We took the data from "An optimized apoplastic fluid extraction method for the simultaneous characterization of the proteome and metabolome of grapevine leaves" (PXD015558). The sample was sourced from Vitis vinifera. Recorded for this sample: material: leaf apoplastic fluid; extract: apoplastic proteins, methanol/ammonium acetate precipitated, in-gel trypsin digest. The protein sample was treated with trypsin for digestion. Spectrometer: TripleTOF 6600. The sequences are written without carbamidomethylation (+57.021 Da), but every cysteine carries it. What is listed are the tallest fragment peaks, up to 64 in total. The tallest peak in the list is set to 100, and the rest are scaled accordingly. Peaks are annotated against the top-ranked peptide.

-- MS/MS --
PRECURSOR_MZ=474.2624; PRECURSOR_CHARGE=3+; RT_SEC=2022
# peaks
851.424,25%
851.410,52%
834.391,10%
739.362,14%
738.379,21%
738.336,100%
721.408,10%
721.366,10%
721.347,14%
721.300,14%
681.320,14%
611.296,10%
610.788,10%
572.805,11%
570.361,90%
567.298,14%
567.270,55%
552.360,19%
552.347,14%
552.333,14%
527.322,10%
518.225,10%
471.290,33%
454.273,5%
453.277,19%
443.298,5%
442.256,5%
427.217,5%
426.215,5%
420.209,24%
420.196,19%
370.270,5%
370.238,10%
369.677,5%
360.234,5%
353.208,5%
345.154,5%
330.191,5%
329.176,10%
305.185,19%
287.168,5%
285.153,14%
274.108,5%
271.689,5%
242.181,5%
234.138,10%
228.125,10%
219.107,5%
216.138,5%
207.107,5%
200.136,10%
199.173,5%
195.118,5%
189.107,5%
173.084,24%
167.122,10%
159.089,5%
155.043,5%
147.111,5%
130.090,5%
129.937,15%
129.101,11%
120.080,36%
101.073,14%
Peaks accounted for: 147.11 [y1]; 234.14 [y2]; 305.19 [y3]; 420.21 [y4]; 567.27 [y5]; 681.32 [y6]; 738.34 [y7]; 369.68 [y7++]; 851.42 [y8]; 426.22 [y8++]; 242.18 [b2]; 370.24 [b3]; 471.29 [b4]; 570.36 [b5]; 129.10 [y1-H2O]; 130.09 [y1-NH3]; 216.14 [y2-H2O]; 287.17 [y3-H2O]; 721.30 [y7-NH3]; 834.39 [y8-NH3]; 353.21 [b3-NH3]; 453.28 [b4-H2O]; 454.27 [b4-NH3]; 552.35 [b5-H2O]; 443.30 [a4]; 285.15 [internal-LGN]; 329.18 [internal-QTV]; 101.07 [immonium Q]; 120.08 [immonium F]
Rank 1: KIQTVLGNFDASK [0.90]
Modified residues: none; Chemical formula: C63H105N17O20; Cleavages seen: 11 of 12; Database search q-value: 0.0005; Measured neutral mass: 1419.765 Da